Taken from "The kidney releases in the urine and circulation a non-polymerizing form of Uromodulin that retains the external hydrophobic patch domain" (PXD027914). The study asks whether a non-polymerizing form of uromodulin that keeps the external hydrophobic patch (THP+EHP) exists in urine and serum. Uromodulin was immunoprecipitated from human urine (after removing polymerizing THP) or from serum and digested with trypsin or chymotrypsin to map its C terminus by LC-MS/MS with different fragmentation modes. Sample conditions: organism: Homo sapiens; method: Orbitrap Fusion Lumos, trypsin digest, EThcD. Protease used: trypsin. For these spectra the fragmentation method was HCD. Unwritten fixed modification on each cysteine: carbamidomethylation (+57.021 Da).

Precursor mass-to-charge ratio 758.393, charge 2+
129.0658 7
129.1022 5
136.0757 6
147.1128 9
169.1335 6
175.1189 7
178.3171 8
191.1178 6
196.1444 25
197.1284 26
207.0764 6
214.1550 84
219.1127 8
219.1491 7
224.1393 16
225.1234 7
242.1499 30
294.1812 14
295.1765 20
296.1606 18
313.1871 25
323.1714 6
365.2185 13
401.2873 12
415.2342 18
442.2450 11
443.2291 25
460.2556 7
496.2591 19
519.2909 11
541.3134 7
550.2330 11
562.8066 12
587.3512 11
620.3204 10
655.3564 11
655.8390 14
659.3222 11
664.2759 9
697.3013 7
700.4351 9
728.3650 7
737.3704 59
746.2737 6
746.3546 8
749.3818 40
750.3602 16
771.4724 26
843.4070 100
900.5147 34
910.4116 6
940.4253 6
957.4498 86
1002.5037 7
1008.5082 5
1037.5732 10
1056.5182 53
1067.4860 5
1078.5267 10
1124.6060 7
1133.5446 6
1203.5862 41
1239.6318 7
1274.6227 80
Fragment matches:
147.1128	y(1)+ +K
294.1812	y(2)+ +F
365.2185	y(3)+ +A
496.2591	y(4)+ +M
659.3222	y(5)+ +Y
746.3546	y(6)+ +S
843.4070	y(7)+ +P
957.4498	y(8)+ +N
1056.5182	y(9)+ +V
1203.5862	y(10)+ +F
1274.6227	y(11)+ +A
242.1499	b(2)+ +QI
313.1871	b(3)+ +A
460.2556	b(4)+ +F
129.1022	y(1)-H2O+
940.4253	y(8)-NH3+
224.1393	b(2)-H2O+
225.1234	b(2)-NH3+
295.1765	b(3)-H2O+
296.1606	b(3)-NH3+
442.2450	b(4)-H2O+
443.2291	b(4)-NH3+
541.3134	b(5)-H2O+
655.3564	b(6)-H2O+
1002.5037	b(9)-H2O+
1133.5446	b(10)-H2O+
214.1550	a(2)+
749.3818	p-H2O++
191.1178	int(AF-CO)
219.1127	int(AF)
550.2330	int(PSYMA)
697.3013	int(PSYMAF)
136.0757	imm Y
Peptide call: QIAFVNPSYMAFK (prob. 70%); alternatively QLAFVNPSYMAFK (prob. 20%)
I/L variants: identical fragment masses.
Observed mass: 1514.771 Da